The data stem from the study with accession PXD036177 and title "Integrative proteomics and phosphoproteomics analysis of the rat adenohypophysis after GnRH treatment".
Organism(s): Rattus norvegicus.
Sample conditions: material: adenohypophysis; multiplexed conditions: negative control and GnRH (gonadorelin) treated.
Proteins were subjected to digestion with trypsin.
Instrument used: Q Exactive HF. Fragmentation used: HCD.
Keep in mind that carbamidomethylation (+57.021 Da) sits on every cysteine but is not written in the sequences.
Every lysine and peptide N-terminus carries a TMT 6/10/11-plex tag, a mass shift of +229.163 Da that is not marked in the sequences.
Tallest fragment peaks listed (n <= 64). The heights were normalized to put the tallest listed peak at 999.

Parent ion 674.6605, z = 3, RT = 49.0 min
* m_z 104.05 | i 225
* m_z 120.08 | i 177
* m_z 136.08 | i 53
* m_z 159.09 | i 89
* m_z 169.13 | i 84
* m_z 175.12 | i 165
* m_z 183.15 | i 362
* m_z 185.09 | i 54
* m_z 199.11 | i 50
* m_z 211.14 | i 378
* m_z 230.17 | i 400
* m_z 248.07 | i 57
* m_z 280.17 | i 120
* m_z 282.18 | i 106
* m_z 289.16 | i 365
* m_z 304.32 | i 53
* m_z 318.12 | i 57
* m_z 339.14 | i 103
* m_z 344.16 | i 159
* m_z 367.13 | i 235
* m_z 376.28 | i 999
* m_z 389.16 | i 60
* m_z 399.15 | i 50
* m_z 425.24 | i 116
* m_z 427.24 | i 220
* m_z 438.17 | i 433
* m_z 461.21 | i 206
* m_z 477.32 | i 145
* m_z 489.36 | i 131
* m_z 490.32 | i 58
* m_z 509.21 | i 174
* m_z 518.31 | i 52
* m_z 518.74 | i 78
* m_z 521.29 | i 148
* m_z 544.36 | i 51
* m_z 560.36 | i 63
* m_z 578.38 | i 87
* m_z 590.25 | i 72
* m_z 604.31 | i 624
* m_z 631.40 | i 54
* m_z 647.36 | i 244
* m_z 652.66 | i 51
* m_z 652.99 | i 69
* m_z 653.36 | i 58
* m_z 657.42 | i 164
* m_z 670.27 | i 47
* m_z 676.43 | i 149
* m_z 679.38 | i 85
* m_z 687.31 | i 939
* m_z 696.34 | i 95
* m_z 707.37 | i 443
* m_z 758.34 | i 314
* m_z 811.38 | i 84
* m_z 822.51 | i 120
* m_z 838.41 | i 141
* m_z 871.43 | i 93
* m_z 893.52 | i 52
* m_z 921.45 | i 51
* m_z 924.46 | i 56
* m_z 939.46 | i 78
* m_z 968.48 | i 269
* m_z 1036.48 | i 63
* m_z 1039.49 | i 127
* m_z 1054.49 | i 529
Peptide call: FGSWMTDPLAPEGDNR
Match confidence: near certain, 99%
Modifications: only the fixed ones | Elemental formula: C86[13C]4H133N22[15N]O28S | Calculated monoisotopic mass: 2020.9516 Da | Precursor error: +4.0 ppm | Bond coverage: 12 of 15 | From protein: Noelin (Olfm1, Q62609) | Location: 246-261 | Taxon: Rattus norvegicus | Residues whose order the peaks leave open: F1-S3, G13-D14
Peak annotations: y6 687.31, b7 1054.49, b4 707.37, intact tag 230.17, y2 289.16, y7 758.34, y9 968.48, Imm-M 104.05, y4 461.21, Imm-F 120.08, y1 175.12, y6^2 344.16, b3 521.29, b5 838.41, int(PLA) 282.18, y8 871.43, Imm-W 159.09, a4 679.38, b6 939.46, y5 590.25, b7-H2O 1036.48, b6-H2O 921.45, int(PEGD) 399.15, y6-NH3 670.27